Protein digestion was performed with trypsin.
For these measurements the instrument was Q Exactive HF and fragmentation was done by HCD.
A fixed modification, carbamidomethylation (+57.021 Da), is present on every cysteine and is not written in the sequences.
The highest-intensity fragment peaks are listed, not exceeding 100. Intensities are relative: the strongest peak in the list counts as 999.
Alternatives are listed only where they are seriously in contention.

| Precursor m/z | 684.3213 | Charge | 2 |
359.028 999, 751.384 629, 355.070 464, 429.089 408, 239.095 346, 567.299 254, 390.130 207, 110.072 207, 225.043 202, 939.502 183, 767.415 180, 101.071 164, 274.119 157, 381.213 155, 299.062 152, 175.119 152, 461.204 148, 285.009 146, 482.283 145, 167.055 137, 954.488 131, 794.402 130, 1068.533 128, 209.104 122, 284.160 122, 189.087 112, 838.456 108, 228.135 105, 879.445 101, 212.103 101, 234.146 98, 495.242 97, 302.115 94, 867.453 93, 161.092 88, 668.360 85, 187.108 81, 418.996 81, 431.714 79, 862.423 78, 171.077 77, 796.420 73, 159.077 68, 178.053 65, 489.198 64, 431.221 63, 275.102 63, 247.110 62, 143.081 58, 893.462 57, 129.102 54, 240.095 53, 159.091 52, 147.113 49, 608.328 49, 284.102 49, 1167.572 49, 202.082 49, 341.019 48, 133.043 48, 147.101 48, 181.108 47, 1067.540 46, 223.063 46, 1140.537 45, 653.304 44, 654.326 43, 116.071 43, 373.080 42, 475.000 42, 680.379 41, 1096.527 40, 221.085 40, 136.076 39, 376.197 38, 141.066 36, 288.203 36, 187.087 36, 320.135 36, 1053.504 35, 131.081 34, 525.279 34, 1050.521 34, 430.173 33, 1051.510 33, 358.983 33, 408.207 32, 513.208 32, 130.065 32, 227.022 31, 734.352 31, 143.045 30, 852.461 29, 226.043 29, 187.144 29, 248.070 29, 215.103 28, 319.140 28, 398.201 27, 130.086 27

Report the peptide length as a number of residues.
Residue count: 12.

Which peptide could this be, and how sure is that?
(pyro)-QYDVQPGDGHIR (prob. 0.99)

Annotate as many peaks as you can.
- 175.119: y(1)+
- 288.203: y(2)+
- 482.283: y(4)+
- 654.326: y(6)+
- 751.384: y(7)+
- 376.197: y(7)++
- 879.445: y(8)+
- 275.102: b(2)+
- 390.130: b(3)+
- 489.198: b(4)+
- 734.352: y(7)-NH3+
- 862.423: y(8)-NH3+
- 431.221: y(8)-H2O++
- 431.714: y(8)-NH3++
- 247.110: a(2)+
- 461.204: a(4)+
- 101.071: imm Q
- 110.072: imm H
- 136.076: imm Y
Probable second peptide in the scan: DWQTASLPASHR [z=2] - b(2)+ 302.115, b(3)+ 430.173, y(5)+ 567.299, y(6)+ 680.379, y(7)+ 767.415, y(8)+ 838.456, y(9)+ 939.502